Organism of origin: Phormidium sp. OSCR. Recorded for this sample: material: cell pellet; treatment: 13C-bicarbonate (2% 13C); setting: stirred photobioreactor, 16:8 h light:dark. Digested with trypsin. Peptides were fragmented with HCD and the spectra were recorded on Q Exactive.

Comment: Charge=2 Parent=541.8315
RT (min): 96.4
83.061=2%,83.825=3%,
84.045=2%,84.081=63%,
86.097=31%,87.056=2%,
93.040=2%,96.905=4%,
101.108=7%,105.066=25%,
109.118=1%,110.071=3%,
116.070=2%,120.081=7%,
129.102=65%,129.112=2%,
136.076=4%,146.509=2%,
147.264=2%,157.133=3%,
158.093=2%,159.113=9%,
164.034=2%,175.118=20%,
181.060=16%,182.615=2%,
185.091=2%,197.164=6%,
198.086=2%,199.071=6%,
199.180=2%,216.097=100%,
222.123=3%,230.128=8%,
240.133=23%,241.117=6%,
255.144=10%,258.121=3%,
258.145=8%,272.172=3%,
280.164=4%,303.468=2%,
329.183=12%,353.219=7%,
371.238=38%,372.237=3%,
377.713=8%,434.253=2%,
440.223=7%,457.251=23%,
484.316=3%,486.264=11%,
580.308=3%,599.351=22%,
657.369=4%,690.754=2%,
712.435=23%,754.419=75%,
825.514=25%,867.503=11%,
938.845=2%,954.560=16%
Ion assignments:
- y_1, 175.12
- y_2, 272.17
- y_3, 371.24
- y_4, 486.26
- y_5, 599.35
- y_7, 825.51
- y_8, 954.56
- b_2, 258.15
- b_4, 484.32
- b_6, 712.44
- y_1-NH3, 158.09
- y_2-NH3, 255.14
- b_2-H2O, 240.13
- b_2-NH3, 241.12
- b_3-H2O, 353.22
- a_1, 101.11
- imm. E-H2O, 84.05
- imm. K-NH3, 84.08
- imm. L/I, 86.10
- imm. R, 129.11
Proposed sequence: KEIIIDVPR (confidence 0.99)
Molecular formula: C49H87N13O14 | Calculated monoisotopic mass: 1081.6495 Da | Matched intensity: 42% | Backbone bonds with an ion: 7 of 8 | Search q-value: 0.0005 | Measured neutral mass: 1081.648 Da | Termini: one end was not made by the enzyme